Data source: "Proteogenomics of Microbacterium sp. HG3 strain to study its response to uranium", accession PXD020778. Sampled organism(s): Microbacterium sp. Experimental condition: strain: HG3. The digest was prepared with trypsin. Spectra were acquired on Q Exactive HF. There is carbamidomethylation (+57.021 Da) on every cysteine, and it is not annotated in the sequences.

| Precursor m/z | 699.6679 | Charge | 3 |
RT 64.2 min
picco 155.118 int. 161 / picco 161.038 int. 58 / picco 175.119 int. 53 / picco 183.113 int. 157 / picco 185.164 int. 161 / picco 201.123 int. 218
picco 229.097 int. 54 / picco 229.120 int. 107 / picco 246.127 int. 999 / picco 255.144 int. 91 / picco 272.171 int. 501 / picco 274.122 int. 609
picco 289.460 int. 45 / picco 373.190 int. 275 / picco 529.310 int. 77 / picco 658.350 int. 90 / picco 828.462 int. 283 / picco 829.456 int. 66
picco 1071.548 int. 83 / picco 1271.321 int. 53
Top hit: CLVLDYDDM[Oxidation]KGIESGIPR (prob. 90%)
Mods: oxidation on M9 | Elemental formula: C89H145N23O31S2 | Precursor mass error: -4.7 ppm | Matched intensity: 80% | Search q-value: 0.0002 | Precursor neutral mass: 2095.982 Da | Residues the ladder does not order: C1-L2, L4-K10, G11-I12, S14-I16
Identified fragments:
- y1, 175.119
- y2, 272.171
- y5, 529.310
- y6, 658.350
- y8, 828.462
- b2, 274.122
- b3, 373.190
- y2-NH3, 255.144
- a2, 246.127
- internal-LD-CO, 201.123
- internal-LD, 229.120